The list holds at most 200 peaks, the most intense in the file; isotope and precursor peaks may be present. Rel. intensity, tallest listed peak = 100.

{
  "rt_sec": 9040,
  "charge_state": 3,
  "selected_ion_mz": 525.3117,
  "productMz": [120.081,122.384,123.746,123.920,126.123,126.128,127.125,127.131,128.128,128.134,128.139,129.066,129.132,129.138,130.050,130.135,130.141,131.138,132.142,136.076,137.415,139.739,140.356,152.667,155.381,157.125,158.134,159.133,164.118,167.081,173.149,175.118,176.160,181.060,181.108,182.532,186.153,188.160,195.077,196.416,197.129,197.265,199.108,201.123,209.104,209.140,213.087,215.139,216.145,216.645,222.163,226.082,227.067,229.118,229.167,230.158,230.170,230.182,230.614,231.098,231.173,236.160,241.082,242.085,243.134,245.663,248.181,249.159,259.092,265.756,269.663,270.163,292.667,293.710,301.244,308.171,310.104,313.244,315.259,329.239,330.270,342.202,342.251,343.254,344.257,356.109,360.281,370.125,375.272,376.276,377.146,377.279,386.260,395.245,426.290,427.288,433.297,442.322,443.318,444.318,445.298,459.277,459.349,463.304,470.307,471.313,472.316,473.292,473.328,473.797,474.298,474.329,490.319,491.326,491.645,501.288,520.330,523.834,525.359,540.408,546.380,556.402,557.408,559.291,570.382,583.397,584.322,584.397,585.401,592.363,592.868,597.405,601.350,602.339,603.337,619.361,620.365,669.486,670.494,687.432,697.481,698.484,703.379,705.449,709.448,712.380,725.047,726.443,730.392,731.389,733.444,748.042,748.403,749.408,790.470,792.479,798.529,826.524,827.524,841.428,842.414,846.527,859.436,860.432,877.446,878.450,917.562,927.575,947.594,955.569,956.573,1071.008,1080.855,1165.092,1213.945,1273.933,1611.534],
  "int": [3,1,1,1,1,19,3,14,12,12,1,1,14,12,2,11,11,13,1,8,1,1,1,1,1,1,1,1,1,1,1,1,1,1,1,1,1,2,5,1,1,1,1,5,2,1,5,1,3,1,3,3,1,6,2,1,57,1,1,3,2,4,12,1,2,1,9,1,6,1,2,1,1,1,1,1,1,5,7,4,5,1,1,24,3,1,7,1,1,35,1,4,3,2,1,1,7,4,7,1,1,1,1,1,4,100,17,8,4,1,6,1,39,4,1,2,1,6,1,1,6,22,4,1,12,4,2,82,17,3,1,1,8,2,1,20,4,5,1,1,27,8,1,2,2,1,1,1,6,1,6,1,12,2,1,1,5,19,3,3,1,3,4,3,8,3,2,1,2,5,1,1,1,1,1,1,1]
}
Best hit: (+229.16)-LQLLEEENK(+229.16) - 99%
Mods: a TMT 6/10/11-plex tag on the N-terminus and a TMT 6/10/11-plex tag on K9; Theoretical neutral mass: 1572.9129 Da; Share of listed intensity explained: 76%; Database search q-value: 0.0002; From protein: Mitochondrial fission factor (MFF, Q9GZY8); Observed mass: 1572.913 Da; Residues the ladder does not order: none
Assignments: y1+ 376.276 | y2+ 490.319 | y2++ 245.663 | y3+ 619.361 | y4+ 748.403 | y5+ 877.446 | b1+ 343.254 | b2+ 471.313 | b3+ 584.397 | b4+ 697.481 | b5+ 826.524 | b6+ 955.569 | y2-NH3+ 473.292 | y3-H2O+ 601.350 | y3-NH3+ 602.339 | y4-H2O+ 730.392 | y5-H2O+ 859.436 | a1+ 315.259 | a2+ 443.318 | a3+ 556.402 | a4+ 669.486 | a5+ 798.529 | a6+ 927.575 | int(LE-CO) 215.139 | int(EE-CO) 231.098 | int(EE-H2O) 241.082 | int(LE) 243.134 | int(EE) 259.092 | intact tag 230.170 | reporter ion 126.123 | reporter ion 126.128 | reporter ion 127.125 | reporter ion 127.131 | reporter ion 128.128 | reporter ion 128.134 | reporter ion 128.139 | reporter ion 129.132 | reporter ion 129.138 | reporter ion 130.135 | reporter ion 130.141 | reporter ion 131.138 | reporter ion isotope 132.142 | int(EE-H2O) isotope 242.085 | b1+ isotope 344.257 | y1+ isotope 377.279 | a2+ isotope 444.318 | b2+ isotope 472.316 | y2+ isotope 491.326 | a3+ isotope 557.408 | b3+ isotope 585.401 | y3-NH3+ isotope 603.337 | y3+ isotope 620.365 | a4+ isotope 670.494 | b4+ isotope 698.484 | y4-H2O+ isotope 731.389 | y4+ isotope 749.408 | b5+ isotope 827.524 | y5-H2O+ isotope 860.432 | y5+ isotope 878.450 | b6+ isotope 956.573

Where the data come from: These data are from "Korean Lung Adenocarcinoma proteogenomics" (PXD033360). The material is from Homo sapiens. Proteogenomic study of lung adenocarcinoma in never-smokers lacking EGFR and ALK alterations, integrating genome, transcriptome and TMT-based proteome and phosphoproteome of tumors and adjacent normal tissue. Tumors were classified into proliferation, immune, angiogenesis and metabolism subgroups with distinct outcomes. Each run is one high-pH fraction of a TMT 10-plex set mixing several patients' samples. Recorded for this sample: material: lung tissue; clinical group: never-smoker lung adenocarcinoma without EGFR or ALK alteration; extract: tryptic peptides, high-pH reversed-phase fraction, global proteome; fraction: 17. Peptides were produced with trypsin as the protease. For these measurements the instrument was Q Exactive and fragmentation was done by HCD.